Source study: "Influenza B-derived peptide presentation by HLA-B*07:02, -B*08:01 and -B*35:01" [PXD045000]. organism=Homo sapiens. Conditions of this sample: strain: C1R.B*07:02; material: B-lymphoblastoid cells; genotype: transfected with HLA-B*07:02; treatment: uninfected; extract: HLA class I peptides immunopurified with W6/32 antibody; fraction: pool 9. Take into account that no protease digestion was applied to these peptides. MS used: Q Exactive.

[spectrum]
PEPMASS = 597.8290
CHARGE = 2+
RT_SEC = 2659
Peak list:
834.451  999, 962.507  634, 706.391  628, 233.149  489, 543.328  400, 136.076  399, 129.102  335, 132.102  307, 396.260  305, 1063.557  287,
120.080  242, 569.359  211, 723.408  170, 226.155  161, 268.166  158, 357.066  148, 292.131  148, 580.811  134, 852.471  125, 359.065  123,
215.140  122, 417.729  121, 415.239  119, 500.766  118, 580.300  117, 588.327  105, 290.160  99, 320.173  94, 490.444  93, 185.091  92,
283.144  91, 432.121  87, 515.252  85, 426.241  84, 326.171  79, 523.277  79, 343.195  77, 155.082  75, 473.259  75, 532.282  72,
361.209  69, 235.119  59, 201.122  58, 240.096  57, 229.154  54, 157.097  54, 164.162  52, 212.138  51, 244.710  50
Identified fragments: 132.102 is y1 +L; 233.149 is y2 +T; 361.209 is y3 +Q; 226.155 is b2 +KP; 396.260 is b4 +GI; 543.328 is b5 +F; 706.391 is b6 +Y; 834.451 is b7 +Q; 417.729 is b7^2; 962.507 is b8 +Q; 1063.557 is b9 +T; 532.282 is b9^2; 215.140 is y2-18; 343.195 is y3-18; 523.277 is b9-18^2; 155.082 is int. PG; 268.166 is int. PGI; 292.131 is int. YQ; 120.080 is F immonium; 136.076 is Y immonium
Rank 1: KPGIFYQQTL
Conf.: very high, 99%
Elemental formula: C57H87N13O15; Theoretical neutral mass: 1193.6445 Da; Source protein: Centrosome-associated protein ALMS1 (ALMS1, Q8TCU4); Protein's organism: Homo sapiens; Observed mass: 1193.643 Da; Order not fixed by the main ion series: K1-P2, G3-I4